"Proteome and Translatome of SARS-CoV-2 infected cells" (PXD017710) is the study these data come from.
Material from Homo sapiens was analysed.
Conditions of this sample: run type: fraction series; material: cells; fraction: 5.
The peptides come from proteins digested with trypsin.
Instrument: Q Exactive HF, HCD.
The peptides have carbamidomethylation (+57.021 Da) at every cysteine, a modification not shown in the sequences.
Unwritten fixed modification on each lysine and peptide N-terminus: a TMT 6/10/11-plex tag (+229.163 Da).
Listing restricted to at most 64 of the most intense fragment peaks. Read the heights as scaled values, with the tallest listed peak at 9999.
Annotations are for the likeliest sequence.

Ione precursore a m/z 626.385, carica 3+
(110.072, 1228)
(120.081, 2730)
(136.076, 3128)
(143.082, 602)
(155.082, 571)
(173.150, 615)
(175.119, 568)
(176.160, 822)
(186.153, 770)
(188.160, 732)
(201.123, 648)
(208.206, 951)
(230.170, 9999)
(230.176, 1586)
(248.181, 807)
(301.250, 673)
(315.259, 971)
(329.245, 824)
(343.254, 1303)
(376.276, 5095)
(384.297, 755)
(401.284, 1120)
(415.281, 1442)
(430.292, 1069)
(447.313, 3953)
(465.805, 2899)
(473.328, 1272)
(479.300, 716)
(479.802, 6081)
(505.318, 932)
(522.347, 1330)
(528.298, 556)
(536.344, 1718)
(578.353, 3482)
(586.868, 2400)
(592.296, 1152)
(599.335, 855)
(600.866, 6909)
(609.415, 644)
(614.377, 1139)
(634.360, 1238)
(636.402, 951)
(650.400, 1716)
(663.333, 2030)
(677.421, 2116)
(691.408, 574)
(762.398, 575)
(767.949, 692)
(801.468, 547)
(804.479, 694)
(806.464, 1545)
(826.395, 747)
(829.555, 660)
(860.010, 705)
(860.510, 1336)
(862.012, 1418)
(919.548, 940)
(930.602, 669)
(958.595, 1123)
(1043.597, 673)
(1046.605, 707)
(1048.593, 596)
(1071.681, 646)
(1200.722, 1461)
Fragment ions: 376.276 = y(1) +K, 447.313 = y(2) +A, 578.353 = y(3) +M, 677.421 = y(4) +V, 806.464 = y(5) +E, 919.548 = y(6) +I, 1048.593 = y(7) +E, 767.949 = y(9)++ +KE, 343.254 = b(1) +L, 829.555 = b(3) +KE, 415.281 = b(3)++, 958.595 = b(4) +E, 479.802 = b(4)++, 1071.681 = b(5) +I, 536.344 = b(5)++, 1200.722 = b(6) +E, 600.866 = b(6)++, 650.400 = b(7)++ +V, 315.259 = a(1), 930.602 = a(4), 230.170 = whole tag
Call: LKEEIEVMAK 99%
Modified residues: only the fixed ones; Formula: C76[13C]12H152N15[15N]3O23S; Intensity explained: 53%; Cleavages seen: 8 of 9; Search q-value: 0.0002; Protein match: CAAX prenyl protease 1 homolog (ZMPSTE24, O75844); Position in protein: 234-243; Organism: Homo sapiens; Observed mass: 1876.133 Da; Residues the ladder does not order: K2-E3